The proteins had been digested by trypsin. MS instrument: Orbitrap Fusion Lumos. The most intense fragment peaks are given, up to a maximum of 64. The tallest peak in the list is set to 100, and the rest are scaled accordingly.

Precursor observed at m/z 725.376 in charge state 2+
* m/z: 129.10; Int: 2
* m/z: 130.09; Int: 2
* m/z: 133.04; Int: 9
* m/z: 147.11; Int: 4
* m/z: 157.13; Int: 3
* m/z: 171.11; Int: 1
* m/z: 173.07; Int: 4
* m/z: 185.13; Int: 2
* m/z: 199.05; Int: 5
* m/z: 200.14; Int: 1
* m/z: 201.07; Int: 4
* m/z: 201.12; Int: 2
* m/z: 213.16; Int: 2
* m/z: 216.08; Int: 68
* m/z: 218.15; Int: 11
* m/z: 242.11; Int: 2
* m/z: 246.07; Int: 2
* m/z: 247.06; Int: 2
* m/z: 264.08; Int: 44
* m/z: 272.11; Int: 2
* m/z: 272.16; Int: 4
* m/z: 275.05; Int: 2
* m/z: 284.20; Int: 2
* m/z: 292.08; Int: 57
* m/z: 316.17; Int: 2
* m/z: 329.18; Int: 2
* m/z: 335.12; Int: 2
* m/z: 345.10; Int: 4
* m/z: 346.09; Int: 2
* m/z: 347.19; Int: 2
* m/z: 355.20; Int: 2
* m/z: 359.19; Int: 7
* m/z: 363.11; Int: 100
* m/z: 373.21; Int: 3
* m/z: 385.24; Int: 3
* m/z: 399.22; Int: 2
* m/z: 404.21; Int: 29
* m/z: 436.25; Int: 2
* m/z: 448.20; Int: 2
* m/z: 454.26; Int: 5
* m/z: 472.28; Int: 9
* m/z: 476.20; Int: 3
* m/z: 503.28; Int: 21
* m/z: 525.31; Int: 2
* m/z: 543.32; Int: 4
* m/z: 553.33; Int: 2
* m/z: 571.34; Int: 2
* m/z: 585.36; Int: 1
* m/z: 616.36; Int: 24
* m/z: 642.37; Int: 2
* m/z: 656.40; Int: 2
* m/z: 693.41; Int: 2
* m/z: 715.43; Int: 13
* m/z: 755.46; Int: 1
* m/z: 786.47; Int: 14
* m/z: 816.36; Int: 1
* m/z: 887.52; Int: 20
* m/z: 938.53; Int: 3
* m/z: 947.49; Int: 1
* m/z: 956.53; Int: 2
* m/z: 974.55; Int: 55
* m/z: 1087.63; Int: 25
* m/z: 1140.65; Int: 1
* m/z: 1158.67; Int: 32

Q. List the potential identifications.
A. C[Carbamidomethyl]MALSTAVLVGEAK
Reliability: near certain, 99%

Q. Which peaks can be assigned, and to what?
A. b3+ (363.11); b2+ (292.08); y10+ (974.55); a2+ (264.08); y12+ (1158.67); y4+ (404.21); y11+ (1087.63); y6+ (616.36); y5+ (503.28); y9+ (887.52); y8+ (786.47); y7+ (715.43); y2+ (218.15); a1+ (133.04); int STAV (359.19); int ALS (272.16); y1+ (147.11); b3-H2O+ (345.10); b4+ (476.20); int TAVL (385.24); int AL-CO (157.13); int ALST (373.21); y3+ (347.19); a3+ (335.12); int LVGE (399.22); y1-H2O+ (129.10); int AVL (284.20); a4+ (448.20); y3-H2O+ (329.18); int AL (185.13); y1-NH3+ (130.09); y10-H2O+ (956.53); int MAL (316.17); int VL (213.16); y2-NH3+ (201.12); y2-H2O+ (200.14); int AV (171.11)

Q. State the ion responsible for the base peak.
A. m/z 363.11 is due to b3+, that is, the first 3 residues (CMA), charge 1+.

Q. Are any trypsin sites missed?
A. Missed cleavages: none.